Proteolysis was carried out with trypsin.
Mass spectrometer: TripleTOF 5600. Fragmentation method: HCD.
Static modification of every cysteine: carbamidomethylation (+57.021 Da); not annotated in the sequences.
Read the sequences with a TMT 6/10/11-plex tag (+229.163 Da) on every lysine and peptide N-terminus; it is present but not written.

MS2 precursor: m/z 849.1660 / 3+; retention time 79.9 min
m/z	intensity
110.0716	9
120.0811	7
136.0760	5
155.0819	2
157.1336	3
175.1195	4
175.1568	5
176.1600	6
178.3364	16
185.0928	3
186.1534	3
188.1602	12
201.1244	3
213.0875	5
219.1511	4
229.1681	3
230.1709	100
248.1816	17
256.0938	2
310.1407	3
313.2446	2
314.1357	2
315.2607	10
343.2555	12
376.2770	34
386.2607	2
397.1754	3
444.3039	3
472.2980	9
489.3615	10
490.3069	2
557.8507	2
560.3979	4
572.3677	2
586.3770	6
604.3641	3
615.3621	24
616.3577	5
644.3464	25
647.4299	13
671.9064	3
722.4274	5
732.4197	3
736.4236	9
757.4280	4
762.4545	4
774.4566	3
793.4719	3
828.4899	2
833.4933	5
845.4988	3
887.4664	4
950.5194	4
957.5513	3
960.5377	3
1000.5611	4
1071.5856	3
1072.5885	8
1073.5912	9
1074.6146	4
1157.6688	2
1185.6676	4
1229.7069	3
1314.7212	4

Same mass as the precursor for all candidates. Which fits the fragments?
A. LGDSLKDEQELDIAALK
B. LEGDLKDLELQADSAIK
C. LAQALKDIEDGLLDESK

LEGDLKDLELQADSAIK, option B. b and y ions matched to peaks: 7 for A, 15 for B and 2 for C.

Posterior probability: 99%
Labelled peaks: 376.28 is y1, 489.36 is y2, 560.40 is y3, 647.43 is y4, 762.45 is y5, 833.49 is y6, 343.26 is b1, 472.30 is b2, 644.35 is b4, 757.43 is b5, 557.85 is b6^2, 1229.71 is b7, 615.36 is b7^2, 671.91 is b8^2, 736.42 is b9^2, 1185.67 is y9-H2O, 1000.56 is y14-NH3^2, 315.26 is a1, 444.30 is a2, 586.38 is internal-DLK, 230.17 is cleaved tag